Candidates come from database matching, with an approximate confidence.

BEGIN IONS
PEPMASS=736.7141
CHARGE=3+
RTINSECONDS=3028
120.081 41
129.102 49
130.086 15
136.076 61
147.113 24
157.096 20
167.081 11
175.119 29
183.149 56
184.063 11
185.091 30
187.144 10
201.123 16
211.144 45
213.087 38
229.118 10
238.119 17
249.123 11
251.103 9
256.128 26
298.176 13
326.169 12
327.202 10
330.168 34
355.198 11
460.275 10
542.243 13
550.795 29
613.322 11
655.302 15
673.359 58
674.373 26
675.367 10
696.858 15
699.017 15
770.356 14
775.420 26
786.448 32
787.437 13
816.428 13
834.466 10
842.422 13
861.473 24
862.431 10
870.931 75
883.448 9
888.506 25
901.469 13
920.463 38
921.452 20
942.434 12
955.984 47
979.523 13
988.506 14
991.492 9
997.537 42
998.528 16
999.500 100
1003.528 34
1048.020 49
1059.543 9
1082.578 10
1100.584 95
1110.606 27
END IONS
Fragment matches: no ion series assigned
Rank 1: not identified

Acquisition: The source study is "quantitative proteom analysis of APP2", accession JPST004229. Material from Arabidopsis thaliana was analysed. The study examines how Rubisco large subunit (RbcL) in Arabidopsis is processed at its N-terminus by chloroplast aminopeptidases (MetAP1C, AMPP2) and the acetyltransferase GNAT7. It asks how disrupting this pathway affects Rubisco assembly, stimulation and stability. This dataset is a quantitative proteome analysis related to AMPP2. The proteins had been digested by trypsin. MS2 spectra: HCD, acquired on Orbitrap Exploris 480.